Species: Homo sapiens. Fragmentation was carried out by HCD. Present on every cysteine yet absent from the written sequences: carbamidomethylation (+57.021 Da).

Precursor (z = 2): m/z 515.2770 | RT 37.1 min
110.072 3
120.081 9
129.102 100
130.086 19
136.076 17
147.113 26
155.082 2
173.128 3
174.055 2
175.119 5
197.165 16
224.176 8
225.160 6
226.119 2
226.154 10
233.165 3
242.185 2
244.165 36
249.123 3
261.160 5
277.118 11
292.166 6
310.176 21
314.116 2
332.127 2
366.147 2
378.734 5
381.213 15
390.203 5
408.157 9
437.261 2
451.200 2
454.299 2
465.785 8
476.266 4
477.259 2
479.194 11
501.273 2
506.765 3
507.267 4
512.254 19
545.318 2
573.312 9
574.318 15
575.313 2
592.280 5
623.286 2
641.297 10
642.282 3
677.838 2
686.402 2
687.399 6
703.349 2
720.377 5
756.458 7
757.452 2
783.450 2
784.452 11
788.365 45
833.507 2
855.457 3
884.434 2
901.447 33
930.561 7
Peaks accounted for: 147.11: y1 | 310.18: y2 | 381.21: y3 | 512.25: y4 | 641.30: y5 | 788.37: y6 | 901.45: y7 | 242.19: b2 | 720.38: b6 | 129.10: y1-H2O | 130.09: y1-NH3 | 292.17: y2-H2O | 623.29: y5-H2O | 224.18: b2-H2O | 225.16: b2-NH3 | 501.27: b4-NH3 | 703.35: b6-NH3 | 506.77: precursor-NH3++ | 233.17: int. LF-CO | 249.12: int. FE-CO | 261.16: int. LF | 277.12: int. FE | 314.12: int. EMA-H2O | 332.13: int. EMA | 366.15: int. MAY | 390.20: int. LFE | 408.16: int. FEM | 479.19: int. FEMA | 120.08: imm. F | 136.08: imm. Y
Candidate peptides:
#1 KLFEMAYK | almost certain
Chemical formula: C49H76N10O12S; Calculated monoisotopic mass: 1028.5365 Da; Matched intensity: 68%; Bond coverage: 7 of 7; Precursor neutral mass: 1028.539 Da; Order not shown by the fragments: none